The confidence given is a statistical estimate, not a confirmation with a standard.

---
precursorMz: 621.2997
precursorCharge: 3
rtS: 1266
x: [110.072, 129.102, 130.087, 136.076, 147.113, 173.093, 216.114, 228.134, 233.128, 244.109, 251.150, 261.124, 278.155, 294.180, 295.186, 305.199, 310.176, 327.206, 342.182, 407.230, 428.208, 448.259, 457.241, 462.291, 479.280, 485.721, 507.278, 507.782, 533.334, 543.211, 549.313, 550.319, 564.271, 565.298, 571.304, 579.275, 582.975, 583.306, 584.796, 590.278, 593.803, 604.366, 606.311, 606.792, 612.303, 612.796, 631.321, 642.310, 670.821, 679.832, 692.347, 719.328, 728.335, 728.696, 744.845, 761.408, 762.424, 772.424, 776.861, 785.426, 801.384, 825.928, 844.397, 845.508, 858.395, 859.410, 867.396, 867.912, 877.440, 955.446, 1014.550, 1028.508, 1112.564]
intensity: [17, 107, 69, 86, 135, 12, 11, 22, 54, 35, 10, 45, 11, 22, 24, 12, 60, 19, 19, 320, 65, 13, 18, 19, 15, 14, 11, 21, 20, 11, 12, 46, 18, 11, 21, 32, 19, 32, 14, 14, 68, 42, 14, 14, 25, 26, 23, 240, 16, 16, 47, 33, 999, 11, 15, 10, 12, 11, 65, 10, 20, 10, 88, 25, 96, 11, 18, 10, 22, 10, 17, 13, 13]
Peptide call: GWLEDRRPASN(deam)GDPYK, 99%
PTMs: deamidation on N11
Monoisotopic mass: 1860.8755 Da
Precursor error: +1.0 ppm
Cleavages seen: 9 of 15
Protein: Glutamine synthetase (Celly_2396, F0RH09)
Species: Cellulophaga lytica
Measured neutral mass: 1860.877 Da
Order not shown by the fragments: G1-W2, L3-D5, P8-S10
Explained peaks: y1-H2O 129.102; y1-NH3 130.087; immonium Y 136.076; y1 147.113; a2 216.114; internal-PY-CO 233.128; b2 244.109; internal-PY 261.124; y2 310.176; y3 407.230; b7²⁺ 457.241; y5 579.275; b10²⁺ 584.796; y11²⁺ 631.321; b11²⁺ 642.310; b12²⁺ 670.821; y12-H2O²⁺ 679.832; b13-H2O²⁺ 719.328; b13²⁺ 728.335; y13-NH3²⁺ 744.845; b14²⁺ 776.861; y14-NH3²⁺ 801.384; b15²⁺ 858.395

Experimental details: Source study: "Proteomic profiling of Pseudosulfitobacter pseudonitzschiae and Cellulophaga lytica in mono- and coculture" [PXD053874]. Species listed for the study: Cellulophaga lytica and Pseudosulfitobacter pseudonitzschiae. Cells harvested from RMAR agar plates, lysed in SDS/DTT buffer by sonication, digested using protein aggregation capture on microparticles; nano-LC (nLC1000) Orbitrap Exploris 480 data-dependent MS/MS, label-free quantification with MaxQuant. Recorded for this sample: material: cells from agar colonies; medium: RMAR agar (1.2% agar). Cleavage enzyme: trypsin. The mass spectrometer used was Orbitrap Exploris 480, with HCD as the fragmentation method.